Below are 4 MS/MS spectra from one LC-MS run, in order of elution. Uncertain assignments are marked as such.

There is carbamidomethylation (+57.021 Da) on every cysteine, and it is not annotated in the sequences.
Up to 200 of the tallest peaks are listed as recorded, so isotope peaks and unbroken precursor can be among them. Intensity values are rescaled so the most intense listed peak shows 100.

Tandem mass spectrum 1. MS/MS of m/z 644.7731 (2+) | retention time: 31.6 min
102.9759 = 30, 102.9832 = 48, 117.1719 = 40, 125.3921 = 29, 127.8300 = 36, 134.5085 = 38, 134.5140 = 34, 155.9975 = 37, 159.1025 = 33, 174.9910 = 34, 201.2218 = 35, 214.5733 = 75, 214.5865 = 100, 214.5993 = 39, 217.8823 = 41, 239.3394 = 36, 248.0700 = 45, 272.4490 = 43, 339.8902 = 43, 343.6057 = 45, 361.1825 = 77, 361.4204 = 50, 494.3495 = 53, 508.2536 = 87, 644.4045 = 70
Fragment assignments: 361.1825 (y3+ +GER) | 508.2536 (y4+ +F) | 248.0700 (b2+ +CS)
Match: CSSM(ox)QK(ac)FGER via the M+1 peak, probability 0.35

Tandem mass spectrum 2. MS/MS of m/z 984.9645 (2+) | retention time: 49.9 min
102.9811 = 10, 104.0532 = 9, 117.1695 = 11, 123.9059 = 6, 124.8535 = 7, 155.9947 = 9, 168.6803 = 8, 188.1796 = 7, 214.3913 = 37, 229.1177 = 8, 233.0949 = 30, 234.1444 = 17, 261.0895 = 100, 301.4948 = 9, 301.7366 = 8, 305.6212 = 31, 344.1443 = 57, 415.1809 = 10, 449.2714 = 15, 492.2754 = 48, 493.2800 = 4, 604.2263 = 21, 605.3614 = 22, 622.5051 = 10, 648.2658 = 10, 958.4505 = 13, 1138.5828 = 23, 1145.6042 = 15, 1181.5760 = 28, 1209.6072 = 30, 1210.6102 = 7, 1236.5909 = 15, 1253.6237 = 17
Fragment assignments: 234.1444 (y2+ +SK) | 492.2754 (y4+ +SK(carb)) | 605.3614 (y5+ +I) | 1181.5760 (y10+) | 261.0895 (b2+ +ME) | 604.2263 (b5+ +IDD) | 233.0949 (a2+) | 229.1177 (ID internal) | 344.1443 (IDD internal) | 415.1809 (DDLA internal) | 104.0532 (M immonium) | 493.2800 (y4+ M+1)
Match: MEIDDLASNM(ox)EVISK(carb)SK, probability 0.40

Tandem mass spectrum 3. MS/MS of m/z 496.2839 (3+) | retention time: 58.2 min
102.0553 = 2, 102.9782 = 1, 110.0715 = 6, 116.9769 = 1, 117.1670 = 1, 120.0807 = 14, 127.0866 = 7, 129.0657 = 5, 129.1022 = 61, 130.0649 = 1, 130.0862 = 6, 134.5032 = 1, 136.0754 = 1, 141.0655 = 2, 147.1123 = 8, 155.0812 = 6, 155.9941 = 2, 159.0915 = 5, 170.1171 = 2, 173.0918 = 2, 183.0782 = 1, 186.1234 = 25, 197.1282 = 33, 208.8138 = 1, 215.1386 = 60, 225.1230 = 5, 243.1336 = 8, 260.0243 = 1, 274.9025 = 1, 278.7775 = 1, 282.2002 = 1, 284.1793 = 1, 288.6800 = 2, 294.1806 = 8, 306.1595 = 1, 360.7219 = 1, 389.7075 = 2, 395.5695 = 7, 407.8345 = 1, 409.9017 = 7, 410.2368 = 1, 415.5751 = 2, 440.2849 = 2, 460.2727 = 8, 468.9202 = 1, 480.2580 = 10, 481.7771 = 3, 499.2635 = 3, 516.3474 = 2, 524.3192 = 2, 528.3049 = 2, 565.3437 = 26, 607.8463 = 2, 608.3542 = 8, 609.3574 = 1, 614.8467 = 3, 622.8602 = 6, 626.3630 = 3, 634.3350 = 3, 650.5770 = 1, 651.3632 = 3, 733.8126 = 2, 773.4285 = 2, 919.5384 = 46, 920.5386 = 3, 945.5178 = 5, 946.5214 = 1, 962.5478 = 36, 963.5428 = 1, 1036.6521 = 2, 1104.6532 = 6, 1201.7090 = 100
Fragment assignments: 147.1123 (y1+ +K) | 294.1806 (y2+ +F) | 480.2580 (y3+ +W) | 608.3542 (y4+ +K) | 919.5384 (y7+ +PTI) | 460.2727 (y7++) | 243.1336 (b2+ +EL) | 129.1022 (y1-H2O+) | 130.0862 (y1-NH3+) | 225.1230 (b2-H2O+) | 102.0553 (a1+) | 215.1386 (a2+) | 440.2849 (PTIK internal) | 626.3630 (PTIKW internal) | 773.4285 (PTIKWF internal) | 120.0807 (F immonium) | 159.0915 (W immonium) | 609.3574 (y4+ M+1) | 920.5386 (y7+ M+1)
Match: ELPGK(ac)PTIKWFK via the M+1 peak, probability 0.99

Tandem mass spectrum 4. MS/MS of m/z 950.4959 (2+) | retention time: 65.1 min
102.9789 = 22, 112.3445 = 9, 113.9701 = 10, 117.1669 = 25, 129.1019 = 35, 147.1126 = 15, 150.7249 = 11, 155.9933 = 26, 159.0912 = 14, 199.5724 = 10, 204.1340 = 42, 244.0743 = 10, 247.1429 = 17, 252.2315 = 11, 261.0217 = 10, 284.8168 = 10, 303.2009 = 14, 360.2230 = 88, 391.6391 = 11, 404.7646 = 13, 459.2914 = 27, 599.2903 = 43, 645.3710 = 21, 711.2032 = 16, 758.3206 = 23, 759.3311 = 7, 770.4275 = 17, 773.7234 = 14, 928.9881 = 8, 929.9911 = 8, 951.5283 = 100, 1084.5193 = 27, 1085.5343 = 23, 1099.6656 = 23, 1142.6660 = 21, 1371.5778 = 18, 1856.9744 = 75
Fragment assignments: 147.1126 (y1+ +K) | 204.1340 (y2+ +G) | 303.2009 (y3+ +V) | 360.2230 (y4+ +G) | 459.2914 (y5+ +V) | 645.3710 (y6+ +W) | 247.1429 (b2+ +FV) | 758.3206 (b6+) | 1084.5193 (b10+) | 129.1019 (y1-H2O+) | 159.0912 (W immonium)
Match: FVENHMGVAVK(ac)WVGVGK via the M+1 peak, probability 0.99

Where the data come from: Derived from Mus musculus. The study asks how reduced PABPN1 levels cause muscle wasting by comparing proteome and acetylome of mouse muscles expressing shRNA against PABPN1 with control muscles. Acetylated peptides were enriched with anti-acetyl-lysine beads and analysed alongside total proteomes. Sample conditions: genotype: PABPN1 knockdown (shRNA); extract: acetyl-lysine peptide enrichment. Protein cleavage by trypsin. MS instrument: Q Exactive.